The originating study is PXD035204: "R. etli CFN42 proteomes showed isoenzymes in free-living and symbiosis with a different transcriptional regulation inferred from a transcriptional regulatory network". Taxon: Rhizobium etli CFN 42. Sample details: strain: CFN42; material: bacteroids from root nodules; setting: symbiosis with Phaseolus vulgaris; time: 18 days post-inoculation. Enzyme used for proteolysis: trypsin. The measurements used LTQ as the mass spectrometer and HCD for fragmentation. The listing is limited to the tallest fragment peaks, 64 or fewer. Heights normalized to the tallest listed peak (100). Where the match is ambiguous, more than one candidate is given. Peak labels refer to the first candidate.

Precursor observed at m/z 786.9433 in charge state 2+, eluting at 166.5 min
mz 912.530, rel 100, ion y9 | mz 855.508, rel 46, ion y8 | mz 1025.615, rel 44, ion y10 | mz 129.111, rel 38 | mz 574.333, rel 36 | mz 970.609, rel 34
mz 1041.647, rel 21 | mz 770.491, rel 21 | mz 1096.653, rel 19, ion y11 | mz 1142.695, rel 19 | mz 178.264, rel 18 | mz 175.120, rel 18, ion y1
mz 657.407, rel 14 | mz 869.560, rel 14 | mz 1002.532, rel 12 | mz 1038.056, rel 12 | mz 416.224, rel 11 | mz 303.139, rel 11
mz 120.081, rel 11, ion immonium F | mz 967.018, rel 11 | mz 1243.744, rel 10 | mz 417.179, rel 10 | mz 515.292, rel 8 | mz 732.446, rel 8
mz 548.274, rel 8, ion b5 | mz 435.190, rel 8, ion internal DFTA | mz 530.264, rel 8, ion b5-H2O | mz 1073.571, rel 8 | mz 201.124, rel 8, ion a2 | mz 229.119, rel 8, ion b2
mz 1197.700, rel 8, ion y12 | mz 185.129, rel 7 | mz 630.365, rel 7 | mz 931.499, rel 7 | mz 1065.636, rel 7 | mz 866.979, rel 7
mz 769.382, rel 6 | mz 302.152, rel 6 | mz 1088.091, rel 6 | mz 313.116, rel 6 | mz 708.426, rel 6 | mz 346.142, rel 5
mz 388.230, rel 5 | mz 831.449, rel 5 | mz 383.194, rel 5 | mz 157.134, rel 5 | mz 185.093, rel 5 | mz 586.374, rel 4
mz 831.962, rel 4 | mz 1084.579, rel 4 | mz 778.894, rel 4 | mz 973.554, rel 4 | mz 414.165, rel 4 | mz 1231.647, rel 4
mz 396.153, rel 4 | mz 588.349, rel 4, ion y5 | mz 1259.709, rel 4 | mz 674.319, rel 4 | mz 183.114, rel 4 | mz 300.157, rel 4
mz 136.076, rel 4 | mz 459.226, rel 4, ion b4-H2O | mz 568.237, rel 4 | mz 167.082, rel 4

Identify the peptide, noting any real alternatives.
LDFTAIGPAVNLVSR - 99%

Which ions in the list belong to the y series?
y1, y5, y8, y9, y10, y11 and y12.

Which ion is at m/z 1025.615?
The ion y10 accounts for m/z 1025.615: the last 10 residues (IGPAVNLVSR), charge 1+.

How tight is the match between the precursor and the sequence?
The mass error is +3.1 ppm, as the calculated m/z is 786.9408.

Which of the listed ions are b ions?
b2 and b5.